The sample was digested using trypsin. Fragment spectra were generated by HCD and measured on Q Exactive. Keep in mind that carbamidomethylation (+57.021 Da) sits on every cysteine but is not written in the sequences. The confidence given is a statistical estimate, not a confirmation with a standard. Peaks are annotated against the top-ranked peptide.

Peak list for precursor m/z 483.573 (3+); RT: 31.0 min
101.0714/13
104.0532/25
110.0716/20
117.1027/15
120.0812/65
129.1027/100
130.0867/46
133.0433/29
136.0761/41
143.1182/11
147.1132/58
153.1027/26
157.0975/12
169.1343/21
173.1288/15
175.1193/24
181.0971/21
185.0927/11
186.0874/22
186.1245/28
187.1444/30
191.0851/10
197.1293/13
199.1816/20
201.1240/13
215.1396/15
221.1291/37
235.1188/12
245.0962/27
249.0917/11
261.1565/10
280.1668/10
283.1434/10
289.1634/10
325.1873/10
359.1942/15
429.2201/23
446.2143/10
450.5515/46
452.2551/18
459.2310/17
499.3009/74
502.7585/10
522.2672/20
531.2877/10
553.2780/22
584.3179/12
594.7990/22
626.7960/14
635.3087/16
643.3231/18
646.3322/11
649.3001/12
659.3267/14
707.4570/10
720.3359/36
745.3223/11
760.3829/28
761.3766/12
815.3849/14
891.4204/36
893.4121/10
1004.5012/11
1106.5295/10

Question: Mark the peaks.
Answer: 104.0532 [imm. M], 129.1027 [y1-H2O], 130.0867 [y1-NH3], 147.1132 [y1], 169.1343 [a2], 197.1293 [b2], 280.1668 [b3-CH4SO], 359.1942 [y3], 446.2143 [y7++], 450.5515 [y11+++], 459.2310 [internal-PM[Oxidation]TI], 502.7585 [y8++], 553.2780 [y9++], 594.7990 [y10-CH4SO++], 626.7960 [y10++], 646.3322 [y5], 760.3829 [y6], 891.4204 [y7], 1004.5012 [y8]

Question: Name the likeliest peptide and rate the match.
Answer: VPM[Oxidation]TIMNMRPDK
Match confidence: 99%